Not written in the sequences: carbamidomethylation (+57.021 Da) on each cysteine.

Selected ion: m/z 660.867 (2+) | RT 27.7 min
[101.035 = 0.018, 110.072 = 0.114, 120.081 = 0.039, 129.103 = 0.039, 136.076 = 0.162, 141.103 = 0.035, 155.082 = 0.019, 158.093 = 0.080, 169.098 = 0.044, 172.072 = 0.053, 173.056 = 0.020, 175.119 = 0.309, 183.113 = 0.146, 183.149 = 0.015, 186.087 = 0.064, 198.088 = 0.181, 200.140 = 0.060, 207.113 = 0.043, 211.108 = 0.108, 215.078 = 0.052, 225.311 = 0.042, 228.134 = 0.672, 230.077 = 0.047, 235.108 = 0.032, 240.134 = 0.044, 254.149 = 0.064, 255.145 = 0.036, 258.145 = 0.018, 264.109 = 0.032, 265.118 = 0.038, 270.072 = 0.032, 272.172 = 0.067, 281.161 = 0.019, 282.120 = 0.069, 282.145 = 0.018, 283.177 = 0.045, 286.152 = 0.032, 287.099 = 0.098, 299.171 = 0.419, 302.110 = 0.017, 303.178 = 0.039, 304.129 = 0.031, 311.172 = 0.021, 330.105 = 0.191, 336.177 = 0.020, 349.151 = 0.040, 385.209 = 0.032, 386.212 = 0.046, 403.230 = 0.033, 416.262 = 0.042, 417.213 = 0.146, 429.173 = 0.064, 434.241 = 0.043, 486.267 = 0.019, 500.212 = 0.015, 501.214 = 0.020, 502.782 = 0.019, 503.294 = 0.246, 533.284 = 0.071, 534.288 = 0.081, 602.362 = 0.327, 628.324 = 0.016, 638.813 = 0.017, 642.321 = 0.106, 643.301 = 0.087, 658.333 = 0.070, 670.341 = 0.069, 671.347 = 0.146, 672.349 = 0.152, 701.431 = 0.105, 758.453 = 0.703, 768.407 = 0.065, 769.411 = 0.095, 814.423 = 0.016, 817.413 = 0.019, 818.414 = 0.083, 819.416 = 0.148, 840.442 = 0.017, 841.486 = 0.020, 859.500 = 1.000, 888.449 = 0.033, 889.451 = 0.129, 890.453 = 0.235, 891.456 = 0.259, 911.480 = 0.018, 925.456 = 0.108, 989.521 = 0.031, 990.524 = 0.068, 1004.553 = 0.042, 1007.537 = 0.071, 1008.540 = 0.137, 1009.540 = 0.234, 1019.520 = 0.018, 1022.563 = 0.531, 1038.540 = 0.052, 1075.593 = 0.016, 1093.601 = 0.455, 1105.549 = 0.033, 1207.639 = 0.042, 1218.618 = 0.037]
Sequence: LNAYTGVVSLQR
Reliability: 99%
Chemical formula: C58H97N17O18
Monoisotopic mass: 1319.7197 Da
Intensity explained: 55%
Bond coverage: 11 of 11
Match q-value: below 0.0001
Ion assignments: [(136.076, "immonium Y"), (158.093, "y(1)-NH3"), (175.119, "y(1)"), (186.087, "int. NA"), (200.140, "a(2)"), (207.113, "int. AY-CO"), (211.108, "b(2)-NH3"), (228.134, "b(2)"), (235.108, "int. AY"), (240.134, "int. TGV-H2O"), (258.145, "int. TGV"), (265.118, "int. YT"), (281.161, "b(3)-H2O"), (282.145, "b(3)-NH3"), (286.152, "y(2)-NH3"), (299.171, "b(3)"), (303.178, "y(2)"), (349.151, "int. NAY"), (416.262, "y(3)"), (486.267, "y(4)-NH3"), (502.782, "y(9)-H2O++"), (503.294, "y(4)"), (602.362, "y(5)"), (701.431, "y(6)"), (758.453, "y(7)"), (841.486, "y(8)-H2O"), (859.500, "y(8)"), (888.449, "b(9)-NH3"), (1004.553, "y(9)-H2O"), (1022.563, "y(9)"), (1075.593, "y(10)-H2O"), (1093.601, "y(10)"), (1207.639, "y(11)")]

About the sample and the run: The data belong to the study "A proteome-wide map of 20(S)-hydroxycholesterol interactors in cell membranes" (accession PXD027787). The sample comes from Mus musculus. Sample details: strain: NIH3T3; material: cell lysate; extract: biotinylated 20(S)-hydroxycholesterol probe pulldown. Cleavage enzyme: trypsin. Precursor fragmentation: HCD.